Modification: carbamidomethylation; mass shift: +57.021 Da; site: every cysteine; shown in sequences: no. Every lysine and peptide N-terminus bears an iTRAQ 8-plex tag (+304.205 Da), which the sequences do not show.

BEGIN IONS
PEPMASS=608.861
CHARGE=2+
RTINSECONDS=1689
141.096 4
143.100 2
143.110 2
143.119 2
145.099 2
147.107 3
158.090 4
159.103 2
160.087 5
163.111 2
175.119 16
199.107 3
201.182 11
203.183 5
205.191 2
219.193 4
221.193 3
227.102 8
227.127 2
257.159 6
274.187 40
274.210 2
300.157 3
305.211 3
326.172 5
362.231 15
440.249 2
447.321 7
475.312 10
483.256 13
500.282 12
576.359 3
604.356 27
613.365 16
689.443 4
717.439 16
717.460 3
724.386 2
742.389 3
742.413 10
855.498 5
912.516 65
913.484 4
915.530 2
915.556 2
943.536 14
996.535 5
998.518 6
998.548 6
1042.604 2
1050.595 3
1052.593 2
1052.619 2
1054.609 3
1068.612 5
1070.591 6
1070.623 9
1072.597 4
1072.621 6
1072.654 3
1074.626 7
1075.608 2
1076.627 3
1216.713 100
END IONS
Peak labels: 175.119 is y1 | 274.187 is y2 | 500.282 is y4 | 613.365 is y5 | 742.413 is y6 | 855.498 is y7 | 362.231 is b1 | 475.312 is b2 | 604.356 is b3 | 717.439 is b4 | 943.536 is b6 | 1042.604 is b7 | 158.090 is y1-17 | 257.159 is y2-17 | 483.256 is y4-17 | 724.386 is y6-18 | 447.321 is a2 | 576.359 is a3 | 689.443 is a4 | 1216.713 is prec | 326.172 is int. PEV | 305.211 is intact tag
Best hit: GIEIPEVR
Certainty: 99%
PTMs: only the fixed ones
Formula: C47[13C]7H93N14[15N]O16
Calculated monoisotopic mass: 1215.7130 Da
Explained intensity: 60%
Bonds covered: 6 of 7
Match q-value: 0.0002
Protein match: Dihydrolipoyl dehydrogenase, mitochondrial (Dld, O08749)
Organism: Mus musculus
Measured neutral mass: 1215.707 Da

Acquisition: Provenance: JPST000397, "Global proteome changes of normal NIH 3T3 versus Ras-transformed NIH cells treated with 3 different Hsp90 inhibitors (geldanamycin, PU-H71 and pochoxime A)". The sample under study is from Mus musculus. Recorded for this sample: material: cultured fibroblast cells; time: 24 h treatment; medium: DMEM with 10% fetal bovine serum; mixed in run: normal NIH-3T3 and Ras-transformed NIH-3T3 cells treated with vehicle (DMSO), geldanamycin, PU-H71 or pochoxime A. The protein sample was treated with trypsin for digestion. Acquisition was done on TripleTOF 5600.